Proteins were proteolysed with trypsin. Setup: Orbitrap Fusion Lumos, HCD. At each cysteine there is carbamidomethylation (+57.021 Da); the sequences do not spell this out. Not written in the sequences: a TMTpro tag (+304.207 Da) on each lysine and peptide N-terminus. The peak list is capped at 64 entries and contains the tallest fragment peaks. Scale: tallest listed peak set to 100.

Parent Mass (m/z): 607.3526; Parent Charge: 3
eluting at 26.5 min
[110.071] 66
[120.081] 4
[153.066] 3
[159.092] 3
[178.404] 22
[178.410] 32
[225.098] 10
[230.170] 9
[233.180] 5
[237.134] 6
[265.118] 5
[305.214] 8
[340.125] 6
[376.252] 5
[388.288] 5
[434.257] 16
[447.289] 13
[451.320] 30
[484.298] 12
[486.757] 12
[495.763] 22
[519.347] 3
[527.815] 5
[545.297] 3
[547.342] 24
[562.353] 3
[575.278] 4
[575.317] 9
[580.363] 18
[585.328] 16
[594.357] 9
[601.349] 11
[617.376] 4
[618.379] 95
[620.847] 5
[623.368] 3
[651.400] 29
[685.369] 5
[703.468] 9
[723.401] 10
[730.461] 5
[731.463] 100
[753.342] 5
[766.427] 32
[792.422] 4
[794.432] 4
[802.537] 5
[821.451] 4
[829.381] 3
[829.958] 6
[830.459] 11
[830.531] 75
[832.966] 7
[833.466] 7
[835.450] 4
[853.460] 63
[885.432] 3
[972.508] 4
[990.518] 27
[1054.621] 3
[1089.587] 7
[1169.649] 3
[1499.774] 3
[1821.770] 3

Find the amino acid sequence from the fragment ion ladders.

Precursor m/z 607.3526 at 3+ works out to 1819.036 Da neutral mass.

y series, read from the C-terminus, beginning at water plus a proton (19.018):
y1 451.320: +432.302 = K(+304.21)
y2 580.363: +129.043 = E
y3 651.400: +71.037 = A
y4 766.427: +115.027 = D
y5 853.460: +87.033 = S
y6 990.518: +137.058 = H
y7 1089.587: +99.069 = V
MH+ exceeds the last y ion by 730.46, corresponding to a gap, left open

Reading from the N-terminal end, the b series starts at a proton (1.007):
b1 434.257: +433.250 = E with the terminal +304.21
b2 547.342: +113.085 = L/I
b3 618.379: +71.037 = A
b4 731.463: +113.084 = L/I
b5 830.531: +99.068 = V
b7 1054.621: +224.090 = a gap (could be H + S, in either order)
b8 1169.649: +115.028 = D
Last b -> MH+ - H2O (whole peptide): 632.38 = a gap, left open

Peptide: EIAIVHSDAEK | calculated mass: 1819.034 Da. These steps cannot tell L from I.

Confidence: 0.99
Assigned peaks:
110.071,immonium H
225.098,internal HS
237.134,internal VH
305.214,tag ion
340.125,internal HSD
434.257,b_1
451.320,y_1
484.298,b_6^2
486.757,y_6-H2O^2
495.763,y_6^2
519.347,a_2
527.815,b_7^2
545.297,y_7^2
547.342,b_2
562.353,y_2-H2O
580.363,y_2
585.328,b_8^2
601.349,precursor-H2O^3
618.379,b_3
620.847,b_9^2
651.400,y_3
685.369,b_10^2
703.468,a_4
731.463,b_4
766.427,y_4
802.537,a_5
830.531,b_5
835.450,y_5-H2O
853.460,y_5
972.508,y_6-H2O
990.518,y_6
1054.621,b_7
1089.587,y_7
1169.649,b_8